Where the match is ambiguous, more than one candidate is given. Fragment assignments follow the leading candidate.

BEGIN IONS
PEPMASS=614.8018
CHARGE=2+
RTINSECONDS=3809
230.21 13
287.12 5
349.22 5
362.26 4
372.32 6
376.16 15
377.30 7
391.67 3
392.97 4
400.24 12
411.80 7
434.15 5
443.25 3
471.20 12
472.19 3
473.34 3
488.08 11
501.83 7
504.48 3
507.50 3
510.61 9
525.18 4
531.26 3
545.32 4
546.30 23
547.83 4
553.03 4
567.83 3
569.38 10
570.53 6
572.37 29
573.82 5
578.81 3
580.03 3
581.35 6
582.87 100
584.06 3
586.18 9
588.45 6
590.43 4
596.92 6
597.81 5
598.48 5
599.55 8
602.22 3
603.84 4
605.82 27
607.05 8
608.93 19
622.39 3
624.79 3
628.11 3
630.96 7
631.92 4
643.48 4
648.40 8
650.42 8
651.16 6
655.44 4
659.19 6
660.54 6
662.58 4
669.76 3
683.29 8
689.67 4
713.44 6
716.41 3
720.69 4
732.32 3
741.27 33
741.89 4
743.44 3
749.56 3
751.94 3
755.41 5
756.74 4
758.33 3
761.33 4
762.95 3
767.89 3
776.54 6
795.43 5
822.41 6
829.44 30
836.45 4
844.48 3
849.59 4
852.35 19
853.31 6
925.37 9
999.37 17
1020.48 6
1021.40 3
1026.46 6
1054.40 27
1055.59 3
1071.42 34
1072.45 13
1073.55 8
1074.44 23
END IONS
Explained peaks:
488.08 → y4
852.35 → y7 +GFC(cam)
434.15 → b2 +(tmt)-FG
581.35 → b3 +F
741.27 → b4 +C(cam)
925.37 → b6 +PS
1054.40 → b7 +E
471.20 → y4-17
349.22 → a1
605.82 → precursor-18^2
472.19 → y4-17+i
853.31 → y7+i
1055.59 → b7+i
Rank 1: (tmt)-FGFC(cam)PSER (0.99)
Mods: a TMT 6/10/11-plex tag on the N-terminus and carbamidomethylation on C4
Molecular formula: C52[13C]4H82N13[15N]O15S
Calculated monoisotopic mass: 1227.5909 Da
Precursor mass error: -1.5 ppm
Matched intensity: 19%
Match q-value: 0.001
From protein: Matrix metalloproteinase-9 (MMP9, P14780)
Protein positions: 268-275
Order taken from the database: P5-S6

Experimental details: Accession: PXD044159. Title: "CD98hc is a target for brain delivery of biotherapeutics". Sample origin: Homo sapiens. The proteins had been digested by trypsin. Instrument used: Orbitrap Fusion. Fragmentation used: CID. MS2 resolution: low (0.5 m/z tolerance).